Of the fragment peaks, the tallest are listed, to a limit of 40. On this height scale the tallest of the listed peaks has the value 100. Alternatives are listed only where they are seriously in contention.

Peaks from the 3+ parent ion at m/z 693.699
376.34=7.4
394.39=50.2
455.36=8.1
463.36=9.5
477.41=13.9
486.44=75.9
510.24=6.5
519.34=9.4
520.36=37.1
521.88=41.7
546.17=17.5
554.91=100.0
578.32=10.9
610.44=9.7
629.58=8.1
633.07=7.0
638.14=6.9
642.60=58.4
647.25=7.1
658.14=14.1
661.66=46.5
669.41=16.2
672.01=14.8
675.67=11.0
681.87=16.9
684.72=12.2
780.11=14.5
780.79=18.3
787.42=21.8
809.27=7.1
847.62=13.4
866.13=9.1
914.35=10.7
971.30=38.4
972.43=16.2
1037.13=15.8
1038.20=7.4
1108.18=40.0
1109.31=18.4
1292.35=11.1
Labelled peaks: 376.34 [y1+ +K[+229.1629]] | 520.36 [y3+ +GS] | 633.07 [y4+ +L] | 787.42 [y6+ +PG] | 394.39 [y6++] | 971.30 [y8+ +PS] | 486.44 [y8++] | 521.88 [y9++ +A] | 629.58 [y11++ +SQ] | 1037.13 [b7+] | 1108.18 [b8+ +A] | 554.91 [b8++] | 1292.35 [b10+ +PS] | 647.25 [b10++] | 780.79 [b13++ +PGL] | 809.27 [b14++ +G] | 972.43 [y8+ isotope] | 1038.20 [b7+ isotope] | 1109.31 [b8+ isotope]
Top hit: [+229.1629]-NSYNNSQAPSPGLGSK[+229.1629]
Reliability: high
Competing matches: none
Modifications: a TMT 6/10/11-plex tag on the N-terminus and a TMT 6/10/11-plex tag on K16; Molecular formula: C83[13C]8H145N23[15N]2O30; Theoretical neutral mass: 2078.0798 Da; Share of listed intensity explained: 62%; Backbone bonds with an ion: 8 of 15; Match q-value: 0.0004; From protein: AF4/FMR2 family member 4 (AFF4, Q9UHB7); Protein's organism: Homo sapiens; Precursor neutral mass: 2078.075 Da

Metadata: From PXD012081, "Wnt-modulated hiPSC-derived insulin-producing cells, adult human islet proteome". Sample source (organism): Homo sapiens. Experimental condition: run type: fraction series; material: hiPSC-derived pancreatic endocrine cells and adult pancreatic islets (mixed in TMT pool); extract: basic pH reversed-phase peptide fraction. Peptides were produced with trypsin as the protease. Instrument: Orbitrap Fusion, CID. Fragment masses are of low resolution, good to about 0.5 m/z.